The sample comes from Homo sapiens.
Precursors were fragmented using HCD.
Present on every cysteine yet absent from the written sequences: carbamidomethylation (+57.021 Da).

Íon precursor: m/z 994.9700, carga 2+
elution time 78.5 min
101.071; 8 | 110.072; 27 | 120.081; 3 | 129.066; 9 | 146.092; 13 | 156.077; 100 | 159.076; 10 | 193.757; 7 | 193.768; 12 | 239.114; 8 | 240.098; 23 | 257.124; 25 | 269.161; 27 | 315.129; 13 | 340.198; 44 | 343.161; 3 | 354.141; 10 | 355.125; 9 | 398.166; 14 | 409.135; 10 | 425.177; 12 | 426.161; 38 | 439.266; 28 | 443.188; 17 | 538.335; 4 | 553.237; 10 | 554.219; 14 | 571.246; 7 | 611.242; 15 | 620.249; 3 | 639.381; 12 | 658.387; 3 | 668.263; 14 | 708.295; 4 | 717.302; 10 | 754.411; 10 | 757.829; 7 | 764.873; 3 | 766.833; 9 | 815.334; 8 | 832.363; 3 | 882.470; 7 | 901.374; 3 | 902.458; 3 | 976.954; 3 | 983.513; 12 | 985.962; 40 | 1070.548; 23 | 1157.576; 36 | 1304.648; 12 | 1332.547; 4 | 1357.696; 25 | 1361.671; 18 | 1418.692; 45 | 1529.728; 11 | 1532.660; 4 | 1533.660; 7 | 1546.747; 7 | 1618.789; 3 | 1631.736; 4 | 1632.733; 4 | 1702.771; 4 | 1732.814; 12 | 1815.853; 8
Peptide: QQN(+0.98)AQGGFSSTQDTVVALH
How sure: very high
Next best: none
Monoisotopic mass: 1987.9235 Da
Intensity explained: 84%
Bonds covered: 16 of 18
Precursor neutral mass: 1987.925 Da
Assigned peaks: y1 = 156.077, y14 = 1418.692, y3 = 340.198, precursor-H2O++ = 985.962, b4-NH3 = 426.161, y11 = 1157.576, y4 = 439.266, immonium H = 110.072, y2 = 269.161, b2 = 257.124, b2-NH3 = 240.098, y10 = 1070.548, y13 = 1361.671, b4 = 443.188, b6-NH3 = 611.242, b7-NH3 = 668.263, b5-NH3 = 554.219, int(QN(+0.98)A) = 315.129, b4-H2O = 425.177, y17 = 1732.814, y9 = 983.513, y12 = 1304.648, y6 = 639.381, y15-NH3 = 1529.728, b3-H2O = 354.141, y7 = 754.411, b5-H2O = 553.237, b3-NH3 = 355.125, b8-NH3 = 815.334, a1 = 101.071, b18-H2O = 1815.853, b2-H2O = 239.114, b5 = 571.246, b15-H2O isotope = 1533.660, y15 = 1546.747, y8 = 882.470, y5 = 538.335, b16-H2O isotope = 1632.733, b15-H2O = 1532.660, b17-H2O = 1702.771, b13-H2O = 1332.547, b16-H2O = 1631.736, y15-H2O++ = 764.873, immonium F = 120.081, b9-H2O = 901.374, b8 = 832.363